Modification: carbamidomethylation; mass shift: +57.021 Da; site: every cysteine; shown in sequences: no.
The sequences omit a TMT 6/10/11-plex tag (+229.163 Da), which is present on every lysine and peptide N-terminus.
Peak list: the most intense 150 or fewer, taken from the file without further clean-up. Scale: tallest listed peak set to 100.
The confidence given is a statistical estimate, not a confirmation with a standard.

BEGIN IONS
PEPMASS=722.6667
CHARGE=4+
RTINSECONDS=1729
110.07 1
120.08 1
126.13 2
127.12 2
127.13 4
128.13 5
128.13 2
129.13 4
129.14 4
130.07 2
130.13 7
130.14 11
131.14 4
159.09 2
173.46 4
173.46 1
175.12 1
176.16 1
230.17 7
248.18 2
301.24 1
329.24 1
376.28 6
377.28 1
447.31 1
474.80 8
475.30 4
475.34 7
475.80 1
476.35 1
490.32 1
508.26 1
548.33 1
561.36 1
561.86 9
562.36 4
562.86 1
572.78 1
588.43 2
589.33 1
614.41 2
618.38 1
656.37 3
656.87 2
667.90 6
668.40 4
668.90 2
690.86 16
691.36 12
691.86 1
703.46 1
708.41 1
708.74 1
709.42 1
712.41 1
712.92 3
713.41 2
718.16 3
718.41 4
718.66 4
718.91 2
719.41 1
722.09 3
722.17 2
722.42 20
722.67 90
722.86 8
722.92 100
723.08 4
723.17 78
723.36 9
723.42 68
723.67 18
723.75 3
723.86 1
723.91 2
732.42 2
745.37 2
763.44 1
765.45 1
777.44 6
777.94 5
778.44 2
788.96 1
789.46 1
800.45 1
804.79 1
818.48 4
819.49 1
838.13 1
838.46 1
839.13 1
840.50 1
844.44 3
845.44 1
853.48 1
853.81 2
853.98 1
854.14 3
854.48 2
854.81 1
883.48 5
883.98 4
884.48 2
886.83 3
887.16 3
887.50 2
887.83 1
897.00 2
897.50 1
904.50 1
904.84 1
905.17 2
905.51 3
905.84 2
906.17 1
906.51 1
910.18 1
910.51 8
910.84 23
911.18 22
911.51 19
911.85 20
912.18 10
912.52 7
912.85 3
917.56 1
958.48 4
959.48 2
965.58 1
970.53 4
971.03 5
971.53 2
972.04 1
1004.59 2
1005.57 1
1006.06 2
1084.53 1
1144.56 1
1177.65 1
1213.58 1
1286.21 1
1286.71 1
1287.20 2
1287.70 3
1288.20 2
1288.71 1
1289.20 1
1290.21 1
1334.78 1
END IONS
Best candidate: VFKDFSELEPDKFQNK, 99%
Mods: only the fixed ones | Calculated monoisotopic mass: 2886.6303 Da | Error: +2.6 ppm | Explained intensity: 63% | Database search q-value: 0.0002 | Precursor neutral mass: 2886.638 Da | Order taken from the database: K3-D4, P10-D11
Peaks accounted for: 376.28 y_1, 490.32 y_2, 618.38 y_3, 765.45 y_4, 561.86 y_5++, 1334.78 y_7, 667.90 y_7++, 732.42 y_8++, 788.96 y_9++, 853.48 y_10++, 897.00 y_11++, 970.53 y_12++, 804.79 y_14+++, 853.81 y_15+++, 329.24 b_1, 474.80 b_4++, 548.33 b_5++, 656.37 b_7++, 712.92 b_8++, 777.44 b_9++, 883.48 b_11++, 708.41 b_12+++, 838.13 b_15+++, 301.24 a_1, 718.16 precursor-H2O++++, 718.41 precursor-NH3++++, 722.67 precursor++++, 120.08 imm. F, 230.17 tag ion, 126.13 reporter, 127.12 reporter, 127.13 reporter, 128.13 reporter, 128.13 reporter, 129.13 reporter, 129.14 reporter, 130.13 reporter, 130.14 reporter, 131.14 reporter, 377.28 y_1 isotope, 475.30 b_4++ isotope, 475.80 b_4++ 2nd isotope, 562.36 y_5++ isotope, 562.86 y_5++ 2nd isotope, 656.87 b_7++ isotope, 668.40 y_7++ isotope, 668.90 y_7++ 2nd isotope, 708.74 b_12+++ isotope, 713.41 b_8++ isotope, 718.66 precursor-NH3++++ isotope, 718.91 precursor-NH3++++ 2nd isotope, 722.92 precursor++++ isotope, 723.17 precursor++++ 2nd isotope, 723.42 precursor++++ 3rd isotope, 777.94 b_9++ isotope, 778.44 b_9++ 2nd isotope, 789.46 y_9++ isotope, 853.98 y_10++ isotope, 854.14 y_15+++ isotope, 854.48 y_15+++ 2nd isotope, 854.81 y_15+++ 3rd isotope, 883.98 b_11++ isotope, 884.48 b_11++ 2nd isotope, 897.50 y_11++ isotope, 971.03 y_12++ isotope, 971.53 y_12++ 2nd isotope, 972.04 y_12++ 3rd isotope

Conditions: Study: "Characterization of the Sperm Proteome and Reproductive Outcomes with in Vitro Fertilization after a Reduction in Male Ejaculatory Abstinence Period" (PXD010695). Material from Homo sapiens was analysed. Recorded for this sample: material: sperm from semen; clinical group: normal. The peptides come from proteins digested with trypsin. MS instrument: Orbitrap Fusion | fragmentation: HCD.